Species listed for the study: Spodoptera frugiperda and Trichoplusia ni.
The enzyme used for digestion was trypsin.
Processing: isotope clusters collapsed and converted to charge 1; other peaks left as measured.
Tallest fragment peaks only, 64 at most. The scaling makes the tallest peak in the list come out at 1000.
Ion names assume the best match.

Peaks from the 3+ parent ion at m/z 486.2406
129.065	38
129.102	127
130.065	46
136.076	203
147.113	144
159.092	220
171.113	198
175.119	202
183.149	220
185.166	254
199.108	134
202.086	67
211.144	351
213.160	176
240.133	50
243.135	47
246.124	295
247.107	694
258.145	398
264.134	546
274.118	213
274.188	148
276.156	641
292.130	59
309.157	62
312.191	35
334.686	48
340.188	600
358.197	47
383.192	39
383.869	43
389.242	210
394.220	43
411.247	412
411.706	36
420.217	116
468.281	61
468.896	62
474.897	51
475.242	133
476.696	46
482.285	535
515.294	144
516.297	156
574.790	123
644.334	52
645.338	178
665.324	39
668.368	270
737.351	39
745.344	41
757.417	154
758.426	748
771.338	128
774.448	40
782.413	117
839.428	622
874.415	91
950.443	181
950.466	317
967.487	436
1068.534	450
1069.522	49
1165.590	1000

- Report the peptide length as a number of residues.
  12 residues.

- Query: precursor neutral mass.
  1455.700 Da, calculated as (m/z − 1.00728) × 3.

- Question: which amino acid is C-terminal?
  Arginine (R).

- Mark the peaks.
  175.119 y1 +R, 274.188 y2 +V, 411.247 y3 +H, 482.285 y4 +A, 668.368 y5 +W, 334.686 y5^2, 782.413 y6 +N, 839.428 y7 +G, 420.217 y7^2, 967.487 y8 +Q, 1068.534 y9 +T, 1165.590 y10 +P, 292.130 b2 +QY, 394.220 y3-17, 383.192 y6-17^2, 411.706 y7-17^2, 950.466 y8-17, 574.790 y10-17^2, 274.118 b2-18, 771.338 b7-18, 264.134 a2, 171.113 internal-PT-28, 199.108 internal-PT, 136.076 imm(Y), 159.092 imm(W)

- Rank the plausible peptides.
  QYPTQGNWAHVR [firm, 99%]

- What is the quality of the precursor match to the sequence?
  Calculated m/z: 486.2409; error: -0.5 ppm.

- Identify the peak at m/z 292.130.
  mz=292.130; ion=b2; description=the first 2 residues (QY), charge 1+

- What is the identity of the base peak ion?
  The signal at m/z 1165.590 corresponds to y10, namely the last 10 residues (PTQGNWAHVR), charge 1+.

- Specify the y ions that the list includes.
  y1, y2, y3, y4, y5, y6, y7, y8, y9 and y10.